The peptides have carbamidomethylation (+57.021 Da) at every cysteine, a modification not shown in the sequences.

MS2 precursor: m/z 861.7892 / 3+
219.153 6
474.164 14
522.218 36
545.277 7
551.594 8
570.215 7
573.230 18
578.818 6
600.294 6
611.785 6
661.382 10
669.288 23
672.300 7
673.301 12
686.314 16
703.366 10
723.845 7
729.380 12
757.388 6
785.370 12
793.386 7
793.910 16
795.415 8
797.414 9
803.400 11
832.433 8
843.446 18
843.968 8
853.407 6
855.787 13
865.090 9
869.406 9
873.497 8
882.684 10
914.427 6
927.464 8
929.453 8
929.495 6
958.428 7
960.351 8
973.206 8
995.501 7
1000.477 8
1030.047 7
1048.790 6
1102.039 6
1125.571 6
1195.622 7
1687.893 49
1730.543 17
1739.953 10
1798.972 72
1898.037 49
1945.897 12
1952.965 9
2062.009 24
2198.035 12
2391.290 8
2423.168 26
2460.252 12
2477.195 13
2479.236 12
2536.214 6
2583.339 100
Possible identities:
1) VIN(-17.03)DNFVIVEGLMSTVHAITATQK	20%
2) VINDN(-17.03)FVIVEGLMSTVHAITATQK	20%
The fragments leave the site open.
Fragment assignments for the first candidate: {"474.164": "internal N(-17.03)DNF", "522.218": "b5-NH3", "578.818": "y11++", "661.382": "y6", "669.288": "b6-NH3", "686.314": "b6", "729.380": "y14++", "757.388": "a7", "785.370": "b7", "793.910": "y15++", "843.446": "y16++", "855.787": "precursor-H2O+++", "1798.972": "y17", "1898.037": "y18", "2583.339": "precursor"}

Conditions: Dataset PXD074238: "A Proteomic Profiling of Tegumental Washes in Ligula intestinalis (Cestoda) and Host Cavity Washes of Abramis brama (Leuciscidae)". Conditions of this sample: extract: PBS wash with protease inhibitors. Digestion enzyme: trypsin. What were the spectra measured on? timsTOF Pro.